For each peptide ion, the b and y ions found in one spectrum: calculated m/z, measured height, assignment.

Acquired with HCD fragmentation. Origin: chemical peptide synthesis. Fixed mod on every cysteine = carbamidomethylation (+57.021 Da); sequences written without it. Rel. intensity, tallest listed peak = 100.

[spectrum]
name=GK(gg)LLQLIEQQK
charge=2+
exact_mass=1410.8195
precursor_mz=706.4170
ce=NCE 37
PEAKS
m=147.113;h=20 = y1
m=275.171;h=34 = y2
m=300.167;h=67 = b2
m=403.230;h=39 = y3
m=413.251;h=85 = b3
m=526.335;h=26 = b4
m=532.273;h=100 = y4
m=645.357;h=62 = y5
m=654.393;h=10 = b5
m=758.441;h=58 = y6
m=767.477;h=11 = b6
m=880.561;h=3 = b7
m=886.499;h=33 = y7
m=999.583;h=51 = y8
m=1009.604;h=3 = b8
m=1112.667;h=40 = y9

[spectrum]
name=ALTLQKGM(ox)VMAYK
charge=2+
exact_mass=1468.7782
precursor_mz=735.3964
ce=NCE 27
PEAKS
m=147.113;h=68 = y1
m=185.128;h=14 = b2
m=286.176;h=72 = b3
m=310.176;h=61 = y2
m=381.213;h=34 = y3
m=592.812;h=37 = y10^2
m=643.336;h=76 = y11^2
m=815.379;h=100 = y7
m=943.474;h=32 = y8
m=958.539;h=26 = b9
m=1071.533;h=55 = y9
m=1089.579;h=23 = b10

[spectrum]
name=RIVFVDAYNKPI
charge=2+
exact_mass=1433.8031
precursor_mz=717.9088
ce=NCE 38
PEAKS
m=132.102;h=1 = y1
m=229.155;h=100 = y2
m=270.192;h=2 = b2
m=357.250;h=5 = y3
m=369.261;h=6 = b3
m=516.329;h=10 = b4
m=615.398;h=8 = b5
m=652.362;h=3 = b11^2
m=730.425;h=87 = b6
m=801.462;h=32 = b7
m=964.525;h=16 = b8
m=1078.568;h=21 = b9
m=1206.663;h=23 = b10

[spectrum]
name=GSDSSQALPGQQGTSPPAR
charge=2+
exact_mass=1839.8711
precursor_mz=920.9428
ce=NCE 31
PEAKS
m=347.120;h=1 = b4
m=440.262;h=10 = y4
m=527.294;h=2 = y5
m=548.281;h=4 = y11^2
m=562.210;h=1 = b6
m=604.823;h=2 = y12^2
m=633.247;h=5 = b7
m=685.363;h=4 = y7
m=746.332;h=5 = b8
m=813.421;h=4 = y8
m=941.480;h=1 = y9
m=998.501;h=3 = y10
m=1095.554;h=100 = y11
m=1208.638;h=12 = y12
m=1279.675;h=8 = y13
m=1407.734;h=1 = y14

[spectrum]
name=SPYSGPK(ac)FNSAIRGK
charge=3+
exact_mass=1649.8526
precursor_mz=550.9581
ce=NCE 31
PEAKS
m=147.113;h=3 = y1
m=185.092;h=30 = b2
m=204.134;h=4 = y2
m=272.682;h=2 = y5^2
m=316.198;h=6 = y6^2
m=348.155;h=14 = b3
m=360.235;h=11 = y3
m=373.219;h=7 = y7^2
m=380.187;h=7 = b7^2
m=435.187;h=9 = b4
m=446.754;h=5 = y8^2
m=473.319;h=18 = y4
m=492.209;h=7 = b5
m=510.743;h=2 = b9^2
m=531.806;h=3 = y9^2
m=544.357;h=25 = y5
m=554.259;h=3 = b10^2
m=580.333;h=61 = y10^2
m=608.844;h=77 = y11^2
m=631.389;h=49 = y6
m=652.359;h=100 = y12^2
m=733.891;h=75 = y13^2
m=745.432;h=52 = y7
m=759.367;h=16 = b7
m=782.418;h=7 = y14^2
m=892.500;h=39 = y8
m=906.436;h=4 = b8
m=1062.605;h=6 = y9
m=1159.658;h=3 = y10
m=1216.680;h=3 = y11
m=1303.712;h=1 = y12

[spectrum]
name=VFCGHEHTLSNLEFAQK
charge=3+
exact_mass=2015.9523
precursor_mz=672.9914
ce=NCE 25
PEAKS
m=147.113;h=11 = y1
m=247.144;h=29 = b2
m=275.171;h=4 = y2
m=346.208;h=7 = y3
m=407.175;h=7 = b3
m=434.182;h=11 = b7^2
m=484.706;h=29 = b8^2
m=493.277;h=14 = y4
m=541.248;h=18 = b9^2
m=584.764;h=14 = b10^2
m=622.320;h=18 = y5
m=641.785;h=14 = b11^2
m=698.327;h=11 = b12^2
m=735.404;h=11 = y6
m=762.849;h=18 = b13^2
m=777.389;h=7 = y13^2
m=805.900;h=32 = y14^2
m=836.383;h=11 = b14^2
m=849.446;h=14 = y7
m=867.357;h=7 = b7
m=871.901;h=7 = b15^2
m=885.915;h=100 = y15^2
m=936.479;h=39 = y8
m=959.449;h=25 = y16^2
m=1049.563;h=11 = y9
m=1150.610;h=4 = y10